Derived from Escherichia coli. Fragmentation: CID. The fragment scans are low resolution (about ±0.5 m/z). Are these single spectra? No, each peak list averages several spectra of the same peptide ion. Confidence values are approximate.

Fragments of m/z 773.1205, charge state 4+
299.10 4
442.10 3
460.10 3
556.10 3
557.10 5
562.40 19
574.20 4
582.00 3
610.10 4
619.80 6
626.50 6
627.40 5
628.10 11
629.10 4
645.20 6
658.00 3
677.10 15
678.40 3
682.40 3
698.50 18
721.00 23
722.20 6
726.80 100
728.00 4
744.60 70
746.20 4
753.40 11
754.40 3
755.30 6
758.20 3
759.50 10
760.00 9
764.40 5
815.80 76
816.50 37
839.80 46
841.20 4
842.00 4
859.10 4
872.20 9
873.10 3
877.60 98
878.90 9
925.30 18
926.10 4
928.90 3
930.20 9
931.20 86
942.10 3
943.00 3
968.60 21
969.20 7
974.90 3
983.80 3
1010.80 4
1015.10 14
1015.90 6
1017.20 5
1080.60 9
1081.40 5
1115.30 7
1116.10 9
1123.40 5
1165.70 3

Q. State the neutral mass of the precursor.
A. 3088.453 Da, where the mass equals 4 times (m/z − 1.00728).

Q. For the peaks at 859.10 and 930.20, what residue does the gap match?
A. gap=71.10; residue=alanine (A); residue mass=71.04

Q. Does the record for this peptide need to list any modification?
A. The answer is yes: carbamidomethylation on C4 and carbamidomethylation on C21.

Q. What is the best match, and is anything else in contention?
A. ADLC[+57.0215]NADVAMGDLLIHEGAPC[+57.0215]IAQQHAAK (secure)

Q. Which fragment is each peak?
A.
- b4-H2O, 442.10
- b4, 460.10
- b5-H2O, 556.10
- b5-NH3, 557.10
- y10(2+), 562.40
- b5, 574.20
- b6-NH3, 628.10
- b6-NH3 isotope, 629.10
- b6, 645.20
- y19(3+), 677.10
- y20(3+) or b14-H2O(2+), 721.00
- y21(3+), 744.60
- y7, 753.40
- y7 isotope, 754.40
- y14(2+), 759.50
- b7, 760.00
- y15(2+) or y23(3+), 815.80
- y24(3+), 839.80
- b8-H2O, 841.20
- b8, 859.10
- y16(2+), 872.20
- y25(3+), 877.60
- y17(2+), 928.90
- b9, 930.20
- y27(3+), 968.60
- b19(2+), 983.80
- y19(2+), 1015.10
- y20(2+), 1080.60
- y21(2+), 1116.10
- y10, 1123.40
- y22(2+), 1165.70

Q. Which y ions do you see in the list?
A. y7, y10, y14, y16, y17, y19, y20, y21, y22, y24, y25 and y27.